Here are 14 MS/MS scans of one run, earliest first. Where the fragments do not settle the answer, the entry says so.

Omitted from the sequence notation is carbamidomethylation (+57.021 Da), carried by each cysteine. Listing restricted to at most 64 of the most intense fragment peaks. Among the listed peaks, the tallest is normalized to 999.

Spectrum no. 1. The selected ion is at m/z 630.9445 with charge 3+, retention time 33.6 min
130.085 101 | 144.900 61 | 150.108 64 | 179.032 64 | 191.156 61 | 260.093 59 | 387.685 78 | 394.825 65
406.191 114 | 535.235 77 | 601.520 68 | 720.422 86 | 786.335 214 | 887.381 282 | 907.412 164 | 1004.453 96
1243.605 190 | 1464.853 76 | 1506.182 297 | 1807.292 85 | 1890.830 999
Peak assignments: 406.191 = y4+ | 535.235 = y5+ | 907.412 = y8+ | 1004.453 = y9+ | 786.335 = b8+ | 887.381 = b9+ | 130.085 = y1-NH3+ | 387.685 = y7-H2O++ | 1890.830 = p+
Sequence: GDAAREGETPDEKESGDK [probable]
Modified residues: none
Theoretical neutral mass: 1889.8239 Da
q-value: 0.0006
Measured neutral mass: 1889.812 Da

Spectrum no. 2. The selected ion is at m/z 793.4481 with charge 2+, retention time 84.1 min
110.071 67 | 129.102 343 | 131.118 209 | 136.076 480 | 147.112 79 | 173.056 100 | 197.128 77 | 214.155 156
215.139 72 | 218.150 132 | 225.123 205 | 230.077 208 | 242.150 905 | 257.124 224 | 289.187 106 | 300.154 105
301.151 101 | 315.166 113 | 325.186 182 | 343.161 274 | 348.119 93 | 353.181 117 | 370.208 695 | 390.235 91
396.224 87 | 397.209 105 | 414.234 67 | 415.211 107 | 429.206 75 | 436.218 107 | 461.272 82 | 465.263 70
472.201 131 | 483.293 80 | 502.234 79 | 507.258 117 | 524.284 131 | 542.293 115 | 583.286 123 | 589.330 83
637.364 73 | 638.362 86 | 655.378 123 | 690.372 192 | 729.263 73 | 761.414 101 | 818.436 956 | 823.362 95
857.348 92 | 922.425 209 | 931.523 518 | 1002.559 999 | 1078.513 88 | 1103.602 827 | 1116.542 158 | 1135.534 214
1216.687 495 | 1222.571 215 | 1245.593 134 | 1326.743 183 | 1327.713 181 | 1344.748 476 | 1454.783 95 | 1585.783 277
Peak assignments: 218.150 = y2+ | 289.187 = y3+ | 390.235 = y4+ | 461.272 = y5+ | 589.330 = y6+ | 690.372 = y7+ | 761.414 = y8+ | 818.436 = y9+ | 931.523 = y10+ | 1002.559 = y11+ | 1103.602 = y12+ | 1216.687 = y13+ | 1344.748 = y14+ | 242.150 = b2+ | 370.208 = b3+ | 483.293 = b4+ | 655.378 = b6+ | 1326.743 = y14-H2O+ | 1327.713 = y14-NH3+ | 1454.783 = y15-H2O+ | 225.123 = b2-NH3+ | 353.181 = b3-NH3+ | 637.364 = b6-H2O+ | 214.155 = a2+ | 197.128 = internal LT-H2O | 215.139 = internal LT | 257.124 = internal QQ | 301.151 = internal ATQ | 414.234 = internal QLTA
Sequence: IQQLTALGATQATAKA [secure]
Modified residues: none
Theoretical neutral mass: 1584.8835 Da
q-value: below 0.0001
Measured neutral mass: 1584.882 Da

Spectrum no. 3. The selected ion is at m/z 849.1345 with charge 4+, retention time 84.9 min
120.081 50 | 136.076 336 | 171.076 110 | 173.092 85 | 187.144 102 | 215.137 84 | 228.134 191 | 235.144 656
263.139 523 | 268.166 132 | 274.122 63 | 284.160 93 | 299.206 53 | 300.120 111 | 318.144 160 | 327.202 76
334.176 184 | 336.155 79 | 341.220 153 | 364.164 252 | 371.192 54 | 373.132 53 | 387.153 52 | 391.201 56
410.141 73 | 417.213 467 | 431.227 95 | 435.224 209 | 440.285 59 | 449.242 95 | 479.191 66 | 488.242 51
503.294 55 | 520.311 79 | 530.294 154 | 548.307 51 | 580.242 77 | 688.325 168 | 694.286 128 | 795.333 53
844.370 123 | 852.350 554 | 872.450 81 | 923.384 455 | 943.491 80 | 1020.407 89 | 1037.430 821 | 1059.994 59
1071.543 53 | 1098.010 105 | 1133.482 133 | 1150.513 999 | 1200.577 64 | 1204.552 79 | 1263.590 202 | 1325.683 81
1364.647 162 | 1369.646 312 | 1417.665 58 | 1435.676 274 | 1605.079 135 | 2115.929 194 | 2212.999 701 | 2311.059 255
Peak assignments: 263.139 = y7+++ | 1369.646 = y12+ | 2115.929 = y18+ | 2212.999 = y19+ | 488.242 = b5+ | 688.325 = b7+ | 1098.010 = y19-H2O++ | 171.076 = b2-H2O+ | 284.160 = b3-H2O+ | 300.120 = internal PSD | 371.192 = internal LADA | 387.153 = internal ADAE | 120.081 = immonium F | 136.076 = immonium Y
Sequence: STLADAEPSDPPPPYSDFHPNNQESTLSHSR [uncertain]
Measured neutral mass: 3392.509 Da
Probable second peptide in the scan: VYATILNAGTNTDGCK [z=2] - 334.176 = b3+ | 364.164 = y3+ | 435.224 = b4+ | 479.191 = y4+ | 548.307 = b5+ | 580.242 = y5+ | 694.286 = y6+ | 795.333 = y7+ | 852.350 = y8+ | 923.384 = y9+ | 1037.430 = y10+ | 1150.513 = y11+ | 1364.647 = y13+ | 1435.676 = y14+

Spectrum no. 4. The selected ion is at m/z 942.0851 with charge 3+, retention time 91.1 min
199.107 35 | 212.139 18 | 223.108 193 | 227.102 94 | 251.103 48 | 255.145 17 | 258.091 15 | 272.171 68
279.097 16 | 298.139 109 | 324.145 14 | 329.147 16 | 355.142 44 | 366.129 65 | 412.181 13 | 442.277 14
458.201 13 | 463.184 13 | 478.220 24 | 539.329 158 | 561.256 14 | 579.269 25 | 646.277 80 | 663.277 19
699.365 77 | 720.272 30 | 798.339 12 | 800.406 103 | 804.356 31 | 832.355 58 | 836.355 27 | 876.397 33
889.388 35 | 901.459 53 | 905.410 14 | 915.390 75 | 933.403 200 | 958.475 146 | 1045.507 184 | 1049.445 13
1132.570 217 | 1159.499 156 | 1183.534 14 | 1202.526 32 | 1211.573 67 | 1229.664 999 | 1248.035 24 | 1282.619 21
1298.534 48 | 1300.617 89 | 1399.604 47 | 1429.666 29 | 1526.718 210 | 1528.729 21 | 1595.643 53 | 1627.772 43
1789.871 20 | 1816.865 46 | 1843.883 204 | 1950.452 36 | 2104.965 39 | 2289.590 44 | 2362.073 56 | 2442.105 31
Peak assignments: 272.171 = y2+ | 442.277 = y4+ | 539.329 = y5+ | 699.365 = y6+ | 800.406 = y7+ | 901.459 = y8+ | 958.475 = y9+ | 1045.507 = y10+ | 1300.617 = y13+ | 1429.666 = y14+ | 1526.718 = y15+ | 1627.772 = y16+ | 2104.965 = y20+ | 2362.073 = y22+ | 251.103 = b2+ | 366.129 = b3+ | 463.184 = b4+ | 720.272 = b6+ | 1298.534 = b11+ | 1595.643 = b14+ | 798.339 = b14++ | 255.145 = y2-NH3+ | 1211.573 = y12-H2O+ | 1282.619 = y13-H2O+ | 2442.105 = y23-NH3+ | 223.108 = a2+ | 298.139 = internal PEA | 329.147 = internal PSSG | 355.142 = internal PPC | 478.220 = internal PGHW | 579.269 = internal PGHWT | 646.277 = internal PPCPGH
Sequence: SYDPPCPGHWTPEAPSSGTTCPGLPR [secure]
Modified residues: only the fixed ones
Theoretical neutral mass: 2823.2381 Da
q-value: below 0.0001
Measured neutral mass: 2823.233 Da

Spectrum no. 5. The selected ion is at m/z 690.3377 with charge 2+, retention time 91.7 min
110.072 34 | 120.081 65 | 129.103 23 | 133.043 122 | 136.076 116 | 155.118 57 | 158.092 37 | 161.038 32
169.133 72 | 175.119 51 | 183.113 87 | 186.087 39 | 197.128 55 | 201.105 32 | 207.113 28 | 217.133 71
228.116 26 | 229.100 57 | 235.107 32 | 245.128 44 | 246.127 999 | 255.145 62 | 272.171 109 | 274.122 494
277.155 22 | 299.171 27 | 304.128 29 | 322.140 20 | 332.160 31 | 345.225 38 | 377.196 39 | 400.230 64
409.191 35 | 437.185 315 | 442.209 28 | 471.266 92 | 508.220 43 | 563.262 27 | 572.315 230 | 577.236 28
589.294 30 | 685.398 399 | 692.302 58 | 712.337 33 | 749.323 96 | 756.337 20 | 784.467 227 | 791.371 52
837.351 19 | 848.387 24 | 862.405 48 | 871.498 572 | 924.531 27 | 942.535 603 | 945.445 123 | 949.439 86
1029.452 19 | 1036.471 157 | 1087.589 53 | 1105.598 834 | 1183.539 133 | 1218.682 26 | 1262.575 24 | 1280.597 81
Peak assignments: 175.119 = y1+ | 377.196 = y3+ | 563.262 = y5+ | 692.302 = y6+ | 791.371 = y7+ | 862.405 = y8+ | 949.439 = y9+ | 1036.471 = y10+ | 1183.539 = y11+ | 1280.597 = y12+ | 197.128 = b2+ | 589.294 = b6+ | 158.092 = y1-NH3+ | 1262.575 = y12-H2O+ | 169.133 = a2+ | 120.081 = immonium F
Sequence: VPFSSAVEADMAR [probable]
Modified residues: none
Theoretical neutral mass: 1378.6551 Da
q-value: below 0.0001
Measured neutral mass: 1378.661 Da
Probable second peptide in the scan: CLYASVLTAQPR [z=2] - 272.171 = y2+ | 274.122 = b2+ | 400.230 = y3+ | 437.185 = b3+ | 471.266 = y4+ | 508.220 = b4+ | 572.315 = y5+ | 685.398 = y6+ | 784.467 = y7+ | 871.498 = y8+ | 942.535 = y9+ | 1105.598 = y10+ | 1218.682 = y11+

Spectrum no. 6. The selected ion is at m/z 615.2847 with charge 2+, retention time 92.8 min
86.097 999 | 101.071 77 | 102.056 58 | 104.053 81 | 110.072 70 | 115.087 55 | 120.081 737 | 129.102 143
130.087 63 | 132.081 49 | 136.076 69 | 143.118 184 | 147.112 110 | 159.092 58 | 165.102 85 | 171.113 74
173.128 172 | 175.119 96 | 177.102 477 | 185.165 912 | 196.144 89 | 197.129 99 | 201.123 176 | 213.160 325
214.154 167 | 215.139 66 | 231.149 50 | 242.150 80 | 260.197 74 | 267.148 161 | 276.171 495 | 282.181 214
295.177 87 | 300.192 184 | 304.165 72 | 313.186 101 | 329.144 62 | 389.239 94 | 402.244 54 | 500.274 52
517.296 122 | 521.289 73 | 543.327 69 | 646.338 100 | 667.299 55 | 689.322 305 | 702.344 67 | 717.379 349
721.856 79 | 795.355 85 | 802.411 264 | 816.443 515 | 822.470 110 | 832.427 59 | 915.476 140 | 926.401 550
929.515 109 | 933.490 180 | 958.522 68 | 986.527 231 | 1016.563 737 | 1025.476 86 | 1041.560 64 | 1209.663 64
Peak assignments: 175.119 = y1+ | 304.165 = y2+ | 667.299 = y5+ | 795.355 = b6+ | 926.401 = b7+ | 102.056 = immonium E | 104.053 = immonium M
Sequence: KMRM[+15.9949]TMMER [uncertain]; KM[+15.9949]RMTMMER [outside chance]
Measured neutral mass: 1228.555 Da
Probable second peptide in the scan: LVSIVAEQLEK [z=2] - 147.112 = y1+ | 213.160 = b2+ | 300.192 = b3+ | 389.239 = y3+ | 517.296 = y4+ | 646.338 = y5+ | 717.379 = y6+ | 816.443 = y7+ | 1016.563 = y9+

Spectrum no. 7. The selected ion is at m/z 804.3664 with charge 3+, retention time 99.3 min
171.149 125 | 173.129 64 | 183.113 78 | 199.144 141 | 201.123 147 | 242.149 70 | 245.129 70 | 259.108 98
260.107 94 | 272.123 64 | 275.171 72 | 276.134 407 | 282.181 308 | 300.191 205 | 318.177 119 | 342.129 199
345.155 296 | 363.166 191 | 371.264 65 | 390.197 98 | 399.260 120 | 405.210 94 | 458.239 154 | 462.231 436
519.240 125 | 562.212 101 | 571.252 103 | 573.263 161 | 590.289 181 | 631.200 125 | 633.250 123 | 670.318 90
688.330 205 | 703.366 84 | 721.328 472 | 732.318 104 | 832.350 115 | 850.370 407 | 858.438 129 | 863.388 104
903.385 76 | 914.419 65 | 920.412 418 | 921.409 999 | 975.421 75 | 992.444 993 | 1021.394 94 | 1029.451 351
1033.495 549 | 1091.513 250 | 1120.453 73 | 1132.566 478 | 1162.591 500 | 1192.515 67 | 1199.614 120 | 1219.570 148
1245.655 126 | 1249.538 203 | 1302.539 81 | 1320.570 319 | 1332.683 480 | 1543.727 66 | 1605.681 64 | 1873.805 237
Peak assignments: 318.177 = y3+ | 405.210 = y4+ | 462.231 = y5+ | 590.289 = y6+ | 721.328 = y7+ | 850.370 = y8+ | 921.409 = y9+ | 992.444 = y10+ | 1091.513 = y11+ | 1219.570 = y13+ | 201.123 = b2+ | 300.191 = b3+ | 399.260 = b4+ | 688.330 = b6+ | 914.419 = b8+ | 1029.451 = b9+ | 1192.515 = b10+ | 1249.538 = b11+ | 1320.570 = b12+ | 573.263 = y6-NH3+ | 832.350 = y8-H2O+ | 975.421 = y10-NH3+ | 183.113 = b2-H2O+ | 282.181 = b3-H2O+ | 670.318 = b6-H2O+ | 173.129 = a2+ | 371.264 = a4+ | 171.149 = internal VV-CO | 199.144 = internal VV | 242.149 = internal AVA | 260.107 = internal VC | 272.123 = internal AAE | 342.129 = internal PED | 562.212 = internal PEDYG | 633.250 = internal PEDYGA
Sequence: VTVVCEPEDYGAVAAEMQGSGNK [secure]
Modified residues: only the fixed ones
Theoretical neutral mass: 2410.0781 Da
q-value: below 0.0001
Measured neutral mass: 2410.077 Da
Probable second peptide in the scan: FQSIVIGCALEDQK [z=2] - 275.171 = y2+ | 276.134 = b2+ | 363.166 = b3+ | 390.197 = y3+ | 519.240 = y4+ | 863.388 = y7+ | 920.412 = y8+ | 1033.495 = y9+ | 1132.566 = y10+ | 1245.655 = y11+ | 1332.683 = y12+

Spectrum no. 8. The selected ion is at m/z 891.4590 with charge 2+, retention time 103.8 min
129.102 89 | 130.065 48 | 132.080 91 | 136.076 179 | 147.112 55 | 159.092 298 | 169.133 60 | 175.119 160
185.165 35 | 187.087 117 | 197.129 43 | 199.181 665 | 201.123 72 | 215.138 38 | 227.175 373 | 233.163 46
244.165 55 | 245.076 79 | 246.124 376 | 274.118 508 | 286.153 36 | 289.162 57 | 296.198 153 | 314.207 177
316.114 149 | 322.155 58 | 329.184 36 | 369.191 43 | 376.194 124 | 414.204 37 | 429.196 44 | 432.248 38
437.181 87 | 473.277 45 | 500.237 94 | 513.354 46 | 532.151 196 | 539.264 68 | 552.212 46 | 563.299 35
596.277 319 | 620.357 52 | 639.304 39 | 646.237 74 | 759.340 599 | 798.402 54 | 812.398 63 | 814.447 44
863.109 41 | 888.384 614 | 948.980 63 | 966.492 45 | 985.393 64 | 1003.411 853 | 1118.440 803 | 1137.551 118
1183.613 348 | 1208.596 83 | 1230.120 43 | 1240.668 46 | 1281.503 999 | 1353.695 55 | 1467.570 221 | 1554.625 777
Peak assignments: 147.112 = y1+ | 473.277 = y4+ | 814.447 = y7+ | 1183.613 = y11+ | 1353.695 = y13+ | 245.076 = b2+ | 316.114 = b3+ | 429.196 = b4+ | 500.237 = b5+ | 129.102 = y1-H2O+
Sequence: DEALAVPTGNPLMTPQK [probable]
Modified residues: none
Theoretical neutral mass: 1780.9029 Da
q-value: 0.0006
Measured neutral mass: 1780.903 Da

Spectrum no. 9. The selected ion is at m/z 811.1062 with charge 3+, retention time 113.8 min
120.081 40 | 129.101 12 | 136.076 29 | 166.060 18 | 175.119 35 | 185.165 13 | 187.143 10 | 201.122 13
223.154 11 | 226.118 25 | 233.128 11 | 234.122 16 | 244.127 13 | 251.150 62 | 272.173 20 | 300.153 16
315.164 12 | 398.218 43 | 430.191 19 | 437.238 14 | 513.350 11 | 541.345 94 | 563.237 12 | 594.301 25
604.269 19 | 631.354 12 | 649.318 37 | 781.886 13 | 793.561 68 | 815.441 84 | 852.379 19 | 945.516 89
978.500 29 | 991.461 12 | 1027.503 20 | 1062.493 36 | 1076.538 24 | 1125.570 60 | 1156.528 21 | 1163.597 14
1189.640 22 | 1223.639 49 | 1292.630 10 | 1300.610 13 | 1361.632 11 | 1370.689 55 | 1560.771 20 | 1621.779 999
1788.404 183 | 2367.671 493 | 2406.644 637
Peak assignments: 175.119 = y1+ | 631.354 = y5+ | 815.441 = y7+ | 978.500 = y8+ | 1125.570 = y9+ | 541.345 = b5+ | 513.350 = a5+ | 120.081 = immonium F | 136.076 = immonium Y
Sequence: RSALIPPLEETVFYPSPYPVR [probable]
Modified residues: none
Theoretical neutral mass: 2430.2947 Da
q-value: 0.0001
Measured neutral mass: 2430.297 Da

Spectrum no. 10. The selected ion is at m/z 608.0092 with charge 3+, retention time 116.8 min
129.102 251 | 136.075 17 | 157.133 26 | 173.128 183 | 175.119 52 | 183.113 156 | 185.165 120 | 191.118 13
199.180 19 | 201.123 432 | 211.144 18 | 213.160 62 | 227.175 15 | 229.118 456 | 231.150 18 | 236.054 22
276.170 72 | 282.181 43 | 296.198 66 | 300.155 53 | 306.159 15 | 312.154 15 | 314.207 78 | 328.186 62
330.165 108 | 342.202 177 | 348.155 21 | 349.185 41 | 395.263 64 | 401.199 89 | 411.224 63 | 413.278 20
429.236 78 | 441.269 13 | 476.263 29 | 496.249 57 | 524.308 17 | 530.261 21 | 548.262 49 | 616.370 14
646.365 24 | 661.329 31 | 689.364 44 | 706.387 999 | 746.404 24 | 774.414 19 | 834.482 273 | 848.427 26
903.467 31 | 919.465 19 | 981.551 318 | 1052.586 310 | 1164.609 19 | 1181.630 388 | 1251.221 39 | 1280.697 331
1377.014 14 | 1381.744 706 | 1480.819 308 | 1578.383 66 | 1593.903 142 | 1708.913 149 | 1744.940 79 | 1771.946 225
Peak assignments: 175.119 = y1+ | 349.185 = y3+ | 496.249 = y4+ | 706.387 = y6+ | 834.482 = y7+ | 981.551 = y8+ | 1052.586 = y9+ | 1181.630 = y10+ | 1280.697 = y11+ | 1381.744 = y12+ | 1480.819 = y13+ | 1593.903 = y14+ | 1708.913 = y15+ | 229.118 = b2+ | 342.202 = b3+ | 441.269 = b4+ | 689.364 = y6-NH3+ | 1164.609 = y10-NH3+ | 524.308 = b5-H2O+ | 201.123 = a2+ | 314.207 = a3+ | 413.278 = a4+ | 185.165 = internal LV-CO | 211.144 = internal PI | 213.160 = internal LV | 276.170 = internal FK | 300.155 = internal VEA | 312.154 = internal TVE-H2O | 328.186 = internal DLV | 330.165 = internal TVE | 348.155 = internal EAF | 429.236 = internal DLVT
Sequence: LDLVTVEAFKPIFSSR [secure]
Modified residues: none
Theoretical neutral mass: 1821.0036 Da
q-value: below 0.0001
Measured neutral mass: 1821.006 Da
Probable second peptide in the scan: RFDEILEASDGIMVAR [z=3] - 476.263 = y4+ | 646.365 = y6+ | 661.329 = b5+ | 774.414 = b6+ | 848.427 = y8+ | 919.465 = y9+

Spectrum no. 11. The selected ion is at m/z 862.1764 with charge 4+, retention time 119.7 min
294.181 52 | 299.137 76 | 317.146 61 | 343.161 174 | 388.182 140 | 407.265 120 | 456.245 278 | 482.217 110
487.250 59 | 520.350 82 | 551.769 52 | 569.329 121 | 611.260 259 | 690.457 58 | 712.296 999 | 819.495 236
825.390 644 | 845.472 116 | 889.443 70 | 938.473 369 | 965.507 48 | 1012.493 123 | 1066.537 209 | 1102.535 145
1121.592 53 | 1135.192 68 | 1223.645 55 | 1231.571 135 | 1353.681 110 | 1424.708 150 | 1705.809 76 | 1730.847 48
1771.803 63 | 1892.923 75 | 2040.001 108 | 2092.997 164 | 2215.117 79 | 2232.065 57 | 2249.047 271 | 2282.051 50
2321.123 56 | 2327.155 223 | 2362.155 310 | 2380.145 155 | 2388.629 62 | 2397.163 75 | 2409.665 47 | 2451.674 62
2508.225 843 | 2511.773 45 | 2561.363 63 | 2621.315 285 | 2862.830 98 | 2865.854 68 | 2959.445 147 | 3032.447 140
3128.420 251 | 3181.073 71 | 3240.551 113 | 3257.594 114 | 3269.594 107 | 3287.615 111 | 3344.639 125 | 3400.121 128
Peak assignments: 482.217 = y3+ | 611.260 = y4+ | 712.296 = y5+ | 825.390 = y6+ | 938.473 = y7+ | 1066.537 = y8+ | 1353.681 = y11+ | 1424.708 = y12+ | 2215.117 = y19+ | 2959.445 = y25+ | 3257.594 = y28+ | 317.146 = b3+ | 388.182 = b4+ | 487.250 = b5+ | 1231.571 = b11+ | 1771.803 = b16+ | 2092.997 = b19+ | 2380.145 = b22+ | 2508.225 = b23+ | 2621.315 = b24+ | 3240.551 = y28-NH3+ | 299.137 = b3-H2O+ | 2249.047 = b21-H2O+ | 2362.155 = b22-H2O+
Sequence: STQAVELACRDPSQVEHLASSLQLITECFR [probable]
Modified residues: only the fixed ones
Theoretical neutral mass: 3444.6766 Da
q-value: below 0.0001
Measured neutral mass: 3444.676 Da

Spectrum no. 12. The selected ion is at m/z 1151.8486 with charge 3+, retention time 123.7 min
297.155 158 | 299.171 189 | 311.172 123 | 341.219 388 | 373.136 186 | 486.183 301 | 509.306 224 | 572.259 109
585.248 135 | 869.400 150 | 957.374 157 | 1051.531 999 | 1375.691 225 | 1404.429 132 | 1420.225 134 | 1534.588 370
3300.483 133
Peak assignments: 341.219 = y3+ | 509.306 = y5+ | 1051.531 = y10+ | 1375.691 = y13+ | 486.183 = b4+ | 585.248 = b5+ | 957.374 = b8+ | 373.136 = internal EQD
Sequence: [+42.0106]-AEQDVENELLDYDEDEEPQVPQESTPAPPK [uncertain]
Measured neutral mass: 3452.524 Da

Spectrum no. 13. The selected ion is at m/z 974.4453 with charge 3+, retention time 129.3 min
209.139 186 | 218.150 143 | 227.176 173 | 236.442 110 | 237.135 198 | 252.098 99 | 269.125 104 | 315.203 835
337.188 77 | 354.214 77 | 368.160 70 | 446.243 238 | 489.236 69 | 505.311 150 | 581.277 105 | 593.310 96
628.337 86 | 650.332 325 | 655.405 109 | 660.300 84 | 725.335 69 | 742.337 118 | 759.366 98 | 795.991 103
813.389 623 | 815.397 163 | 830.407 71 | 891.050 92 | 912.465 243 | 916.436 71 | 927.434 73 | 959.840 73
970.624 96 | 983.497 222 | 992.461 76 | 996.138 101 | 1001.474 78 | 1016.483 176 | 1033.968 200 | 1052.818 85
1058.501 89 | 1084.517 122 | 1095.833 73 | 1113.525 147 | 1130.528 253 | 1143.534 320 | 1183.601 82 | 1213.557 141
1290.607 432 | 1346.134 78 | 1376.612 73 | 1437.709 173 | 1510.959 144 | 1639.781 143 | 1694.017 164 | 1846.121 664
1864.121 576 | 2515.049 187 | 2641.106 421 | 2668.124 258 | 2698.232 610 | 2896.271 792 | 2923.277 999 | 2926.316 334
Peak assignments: 218.150 = y2+ | 315.203 = y3+ | 446.243 = y4+ | 593.310 = y5+ | 650.332 = y6+ | 813.389 = y7+ | 912.465 = y8+ | 983.497 = y9+ | 1143.534 = y10+ | 1290.607 = y11+ | 269.125 = b3+ | 660.300 = b6+ | 759.366 = b7+ | 830.407 = b8+ | 1016.483 = b9+ | 1130.528 = b10+ | 252.098 = b3-NH3+ | 742.337 = b7-NH3+ | 368.160 = internal YGF | 489.236 = internal PIYD
Sequence: NGPIYDVAWNPSSTEFCAVYGFMPAK [secure]
Modified residues: only the fixed ones
Theoretical neutral mass: 2920.3200 Da
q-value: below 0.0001
Measured neutral mass: 2920.314 Da

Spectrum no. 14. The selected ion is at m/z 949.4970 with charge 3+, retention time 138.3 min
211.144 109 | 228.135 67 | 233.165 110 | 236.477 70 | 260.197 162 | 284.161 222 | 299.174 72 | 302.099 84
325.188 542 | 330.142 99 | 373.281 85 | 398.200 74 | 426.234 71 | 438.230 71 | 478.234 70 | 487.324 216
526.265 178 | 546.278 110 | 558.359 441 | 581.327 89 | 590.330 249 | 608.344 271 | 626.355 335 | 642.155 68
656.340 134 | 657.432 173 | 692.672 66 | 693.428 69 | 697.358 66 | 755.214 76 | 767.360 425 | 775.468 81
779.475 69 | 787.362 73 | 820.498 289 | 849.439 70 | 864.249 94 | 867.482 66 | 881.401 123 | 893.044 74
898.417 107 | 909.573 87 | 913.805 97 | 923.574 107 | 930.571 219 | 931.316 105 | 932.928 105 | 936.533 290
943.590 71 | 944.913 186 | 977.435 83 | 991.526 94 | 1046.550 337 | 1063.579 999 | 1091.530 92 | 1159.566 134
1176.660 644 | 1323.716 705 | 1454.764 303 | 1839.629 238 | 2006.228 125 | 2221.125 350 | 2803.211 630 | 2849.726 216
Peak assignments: 260.197 = y2+ | 373.281 = y3+ | 487.324 = y4+ | 558.359 = y5+ | 657.432 = y6+ | 820.498 = y7+ | 1176.660 = y10+ | 1323.716 = y11+ | 1454.764 = y12+ | 2221.125 = y20+ | 626.355 = b6+ | 1063.579 = b11+ | 1159.566 = y21-NH3++ | 284.161 = b3-H2O+ | 608.344 = b6-H2O+ | 849.439 = b9-H2O+ | 1046.550 = b11-NH3+ | 211.144 = internal PL | 228.135 = internal LN | 299.174 = internal ANL | 325.188 = internal PLN | 330.142 = internal SNQ | 426.234 = internal TPLN | 526.265 = internal PVSNQ
Sequence: ISTPLNPGSPVSNQMFIQDYVANLLK [probable]
Modified residues: none
Theoretical neutral mass: 2845.4684 Da
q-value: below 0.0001
Measured neutral mass: 2845.469 Da

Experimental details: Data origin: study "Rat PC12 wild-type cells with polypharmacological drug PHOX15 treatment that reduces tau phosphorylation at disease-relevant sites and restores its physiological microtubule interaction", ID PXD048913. The sample was prepared from Rattus norvegicus. Digestion protease: trypsin. The instrument was Q Exactive.